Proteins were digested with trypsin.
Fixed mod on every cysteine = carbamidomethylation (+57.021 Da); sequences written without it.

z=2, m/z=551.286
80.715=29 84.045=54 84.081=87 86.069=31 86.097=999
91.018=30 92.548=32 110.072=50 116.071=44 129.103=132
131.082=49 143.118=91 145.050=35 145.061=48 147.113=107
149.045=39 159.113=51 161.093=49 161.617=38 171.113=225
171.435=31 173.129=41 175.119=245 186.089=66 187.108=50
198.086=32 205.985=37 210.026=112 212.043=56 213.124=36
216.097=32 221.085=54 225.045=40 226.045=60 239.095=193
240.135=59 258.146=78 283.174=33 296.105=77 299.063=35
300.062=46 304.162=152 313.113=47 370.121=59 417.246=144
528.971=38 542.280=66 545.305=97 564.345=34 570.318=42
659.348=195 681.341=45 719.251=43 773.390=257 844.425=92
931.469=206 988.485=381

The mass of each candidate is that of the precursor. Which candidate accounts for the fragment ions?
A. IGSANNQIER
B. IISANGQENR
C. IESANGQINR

Pick A, IGSANNQIER. A count of matched b and y ions gives 11 for A, 2 for B and 2 for C.

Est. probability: 0.99
Explained peaks:
- 84.05: imm(E-H2O)
- 86.10: imm(L/I)
- 143.12: a2
- 145.06: int(GS)
- 171.11: b2
- 175.12: y1
- 186.09: int(AN)
- 198.09: int(GSA-H2O)
- 216.10: int(GSA)
- 240.14: b3-H2O
- 258.15: b3
- 304.16: y2
- 417.25: y3
- 542.28: precursor-H2O++
- 545.31: y4
- 659.35: y5
- 773.39: y6
- 844.43: y7
- 931.47: y8
- 988.49: y9